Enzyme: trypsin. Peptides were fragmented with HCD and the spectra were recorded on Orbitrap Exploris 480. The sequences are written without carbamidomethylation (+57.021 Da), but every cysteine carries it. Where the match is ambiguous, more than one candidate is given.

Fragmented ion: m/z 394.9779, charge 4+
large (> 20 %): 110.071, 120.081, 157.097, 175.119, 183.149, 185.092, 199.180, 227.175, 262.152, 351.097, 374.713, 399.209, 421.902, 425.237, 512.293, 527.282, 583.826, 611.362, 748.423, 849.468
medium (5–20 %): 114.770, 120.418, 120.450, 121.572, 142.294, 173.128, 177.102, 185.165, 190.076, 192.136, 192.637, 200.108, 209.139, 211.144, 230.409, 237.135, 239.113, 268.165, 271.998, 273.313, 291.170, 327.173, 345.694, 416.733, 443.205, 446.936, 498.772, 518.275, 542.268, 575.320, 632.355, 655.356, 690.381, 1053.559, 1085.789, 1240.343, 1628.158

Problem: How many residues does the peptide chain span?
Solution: 14 residues long.

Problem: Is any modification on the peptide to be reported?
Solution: No modifications to list.

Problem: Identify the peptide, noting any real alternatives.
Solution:
* LISPLGFTHVLHSR (almost certain)

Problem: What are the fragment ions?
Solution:
y1	175.119
y2	262.152
y3	399.209
y3²⁺	200.108
y4	512.293
y5	611.362
y6	748.423
y6²⁺	374.713
y7	849.468
y7²⁺	425.237
y8²⁺	498.772
y9	1053.559
y9²⁺	527.282
y10²⁺	583.826
y11²⁺	632.355
y11³⁺	421.902
b2	227.175
y9-H2O²⁺	518.275
a2	199.180
internal SP-CO	157.097
internal PL-CO	183.149
internal SP	185.092
internal HV-CO	209.139
internal PL	211.144
internal HV	237.135
internal TH	239.113
internal PLG	268.165
internal GFTH	443.205
imm. H	110.071
imm. F	120.081

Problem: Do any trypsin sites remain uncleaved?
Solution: Zero.

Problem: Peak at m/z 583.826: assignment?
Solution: At m/z 583.826 the ion is y10²⁺, which denotes the last 10 residues (LGFTHVLHSR), charge 2+.

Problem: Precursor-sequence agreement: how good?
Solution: Theoretical m/z = 394.9794, thus error = -3.8 ppm.